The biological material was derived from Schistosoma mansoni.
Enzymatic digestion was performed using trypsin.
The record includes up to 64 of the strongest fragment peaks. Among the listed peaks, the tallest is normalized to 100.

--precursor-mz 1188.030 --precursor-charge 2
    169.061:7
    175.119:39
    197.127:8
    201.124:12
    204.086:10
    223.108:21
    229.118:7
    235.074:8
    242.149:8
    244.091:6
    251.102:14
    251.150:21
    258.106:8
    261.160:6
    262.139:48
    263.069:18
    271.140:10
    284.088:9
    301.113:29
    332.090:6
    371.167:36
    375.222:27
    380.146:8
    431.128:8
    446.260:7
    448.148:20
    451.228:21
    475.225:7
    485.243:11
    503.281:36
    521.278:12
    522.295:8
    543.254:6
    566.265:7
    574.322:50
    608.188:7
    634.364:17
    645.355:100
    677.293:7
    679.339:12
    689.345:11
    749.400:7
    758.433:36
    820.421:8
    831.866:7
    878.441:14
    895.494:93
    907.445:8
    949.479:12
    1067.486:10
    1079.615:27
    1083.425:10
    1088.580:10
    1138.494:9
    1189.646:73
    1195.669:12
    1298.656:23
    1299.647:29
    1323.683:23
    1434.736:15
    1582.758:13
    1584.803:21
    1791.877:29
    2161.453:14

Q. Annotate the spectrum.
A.
169.061: b2-NH3
201.124: ID-CO internal
229.118: ID internal
235.074: M[+15.9949]S internal
242.149: GAI internal
251.150: IH internal
258.106: QE internal
262.139: y2
263.069: DM[+15.9949] internal
271.140: AAGA internal
284.088: b3-NH3
301.113: b3
375.222: y3
446.260: y4
448.148: b4
503.281: y5
574.322: y6
645.355: y7
758.433: y8
895.494: y9
1079.615: y11
1323.683: y13

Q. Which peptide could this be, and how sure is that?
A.
* NADM[+15.9949]SEEMQEDAIHIAAGAIDK, probability 99%

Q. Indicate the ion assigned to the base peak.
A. Peak m/z 645.355 -> y7: the last 7 residues (AAGAIDK), charge 1+.

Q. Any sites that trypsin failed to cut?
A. Zero.